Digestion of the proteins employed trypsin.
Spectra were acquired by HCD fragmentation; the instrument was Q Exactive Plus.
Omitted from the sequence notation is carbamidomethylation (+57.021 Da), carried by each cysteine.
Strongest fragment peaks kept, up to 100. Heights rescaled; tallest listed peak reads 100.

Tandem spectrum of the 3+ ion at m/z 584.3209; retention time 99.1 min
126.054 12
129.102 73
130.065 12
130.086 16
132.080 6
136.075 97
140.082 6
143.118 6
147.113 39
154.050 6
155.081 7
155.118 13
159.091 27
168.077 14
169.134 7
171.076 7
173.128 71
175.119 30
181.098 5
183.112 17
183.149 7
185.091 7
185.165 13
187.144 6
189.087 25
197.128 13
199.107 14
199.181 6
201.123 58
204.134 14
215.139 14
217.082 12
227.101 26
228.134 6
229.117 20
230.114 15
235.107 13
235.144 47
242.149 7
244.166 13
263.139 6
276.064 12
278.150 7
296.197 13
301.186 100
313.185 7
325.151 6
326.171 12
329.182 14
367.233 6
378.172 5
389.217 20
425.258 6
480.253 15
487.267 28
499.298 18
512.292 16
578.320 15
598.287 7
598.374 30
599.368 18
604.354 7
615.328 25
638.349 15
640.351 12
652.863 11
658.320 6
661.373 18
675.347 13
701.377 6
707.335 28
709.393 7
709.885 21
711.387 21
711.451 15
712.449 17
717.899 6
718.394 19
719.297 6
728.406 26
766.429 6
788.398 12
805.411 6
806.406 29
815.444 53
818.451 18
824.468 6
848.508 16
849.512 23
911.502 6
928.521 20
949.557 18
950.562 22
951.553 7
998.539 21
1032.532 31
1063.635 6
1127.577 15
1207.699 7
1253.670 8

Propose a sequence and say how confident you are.
QGPSKPEVLSIQWPGK, very strong

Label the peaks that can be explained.
y1-18 = 129.102; y1-17 = 130.086; y1 = 147.113; Imm-W = 159.091; b2-18 = 168.077; y2 = 204.134; y3 = 301.186; int PSK = 313.185; int PEV = 326.171; int SIQ = 329.182; b5-18 = 480.253; y4 = 487.267; prec-18^3+ = 578.320; y5 = 615.328; int PSKPEV = 638.349; b7-17 = 707.335; y6-17 = 711.387; y6 = 728.406; b8-18 = 805.411; b8-17 = 806.406; y7 = 815.444; y8-17 = 911.502; y8 = 928.521
Probable second peptide in the scan: YVDLMESSIAQSIHR [z=3] - y1 = 175.119; b2 = 263.139; y3 = 425.258; y4 = 512.292; y5 = 640.351; y7 = 824.468; y9 = 998.539; y10 = 1127.577